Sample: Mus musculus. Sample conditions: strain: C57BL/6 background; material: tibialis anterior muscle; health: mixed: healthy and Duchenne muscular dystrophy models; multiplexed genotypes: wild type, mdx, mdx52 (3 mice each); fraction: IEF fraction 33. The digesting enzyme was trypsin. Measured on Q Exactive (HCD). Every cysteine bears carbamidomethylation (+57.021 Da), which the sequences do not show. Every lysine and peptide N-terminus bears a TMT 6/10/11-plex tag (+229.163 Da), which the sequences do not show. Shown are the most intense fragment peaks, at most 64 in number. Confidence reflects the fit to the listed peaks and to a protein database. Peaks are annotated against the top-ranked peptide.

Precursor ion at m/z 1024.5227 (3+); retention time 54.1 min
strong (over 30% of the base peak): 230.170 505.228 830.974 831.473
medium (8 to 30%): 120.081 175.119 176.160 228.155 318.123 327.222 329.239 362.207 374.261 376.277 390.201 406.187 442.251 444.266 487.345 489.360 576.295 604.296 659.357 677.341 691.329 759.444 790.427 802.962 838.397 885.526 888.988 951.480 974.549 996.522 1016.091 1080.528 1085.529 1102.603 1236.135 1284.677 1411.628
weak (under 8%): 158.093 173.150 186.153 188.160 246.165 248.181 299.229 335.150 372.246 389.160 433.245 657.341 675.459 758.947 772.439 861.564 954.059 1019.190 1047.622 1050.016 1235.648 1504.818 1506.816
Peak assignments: y1 (175.12), y2 (335.15), y3 (406.19), y5 (576.30), y6 (677.34), y7 (790.43), y9 (974.55), y11 (1102.60), y13^2 (758.95), y15^2 (830.97), y18^2 (996.52), b1 (390.20), b2 (505.23), b3 (604.30), b4 (691.33), b5 (838.40), b6 (951.48), b7 (1080.53), b10 (1411.63), y1-NH3 (158.09), y2-NH3 (318.12), y3-NH3 (389.16), a1 (362.21), imm. F (120.08), tag ion (230.17), y13^2 isotope (759.44), y15^2 isotope (831.47)
Ranking:
- CDVSFLESEDGSGKGAALITAVACR [confident]
Modifications: only the fixed ones | Monoisotopic mass: 3070.5469 Da | Error: -0.2 ppm | Backbone bonds with an ion: 17 of 24 | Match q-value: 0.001 | Taxon: Mus musculus | Precursor neutral mass: 3070.546 Da | Stretches of unproven order: S8-D10, G11-S12, G13-K14, G15-A16, A17-L18, A21-V22